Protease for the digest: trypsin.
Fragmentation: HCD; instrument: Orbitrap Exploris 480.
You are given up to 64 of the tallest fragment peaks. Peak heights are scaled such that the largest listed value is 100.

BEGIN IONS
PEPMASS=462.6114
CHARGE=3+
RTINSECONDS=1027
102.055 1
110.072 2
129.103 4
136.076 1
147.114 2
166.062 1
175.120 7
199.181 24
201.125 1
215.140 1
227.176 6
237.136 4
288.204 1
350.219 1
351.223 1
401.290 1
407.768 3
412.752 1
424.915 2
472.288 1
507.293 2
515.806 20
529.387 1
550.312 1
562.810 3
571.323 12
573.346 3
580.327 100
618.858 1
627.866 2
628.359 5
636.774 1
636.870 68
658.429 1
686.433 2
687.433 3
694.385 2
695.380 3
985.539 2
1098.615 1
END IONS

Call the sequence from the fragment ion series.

The precursor at m/z 462.6114 with charge 3+ has a neutral mass of 1384.812 Da.

y series, read from the C-terminus, starting from water plus a proton (19.018):
y1 175.120: +156.102 = R
y2 288.204: +113.084 = L/I
y3 401.290: +113.086 = L/I
y4 529.387: +128.097 = K
y5 658.429: +129.042 = E
Whole peptide (MH+) minus the last y ion: 727.39 = residues left unassigned

b ions: N-terminus first, starting mass one proton (1.007):
b2 227.176: +226.169 = tentatively L/I + L/I
b? 985.539: +758.363 = residues left unassigned
b? 1098.615: +113.076 = L/I
How far from the last b ion to MH+ minus water? 269.19 = perhaps L/I + R (order unknown)

b 227.176 plus y 658.429 differs from the neutral mass plus two protons by 501.22 = residues left unassigned

Sequence with mass gaps: <gap 226.169><gap 501.22>EKLLR. Any L could be I.

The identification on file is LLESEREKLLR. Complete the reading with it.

226.169 = LL (calculated 226.168)
501.22 = ESER (calculated 501.218)
The whole peptide comes to 1384.804 Da, against 1384.812 measured.

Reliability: confident, 99%
Assigned peaks:
imm. E 102.06
y1 175.12
a2 199.18
b2 227.18
y2 288.20
y3 401.29
y6^2 407.77
y10^3 424.92
y7^2 472.29
y8-NH3^2 507.29
y8^2 515.81
y4 529.39
y9-H2O^2 571.32
y9^2 580.33
y10-H2O^2 627.87
y10-NH3^2 628.36
y10^2 636.87
y5 658.43
b8 985.54
b9 1098.62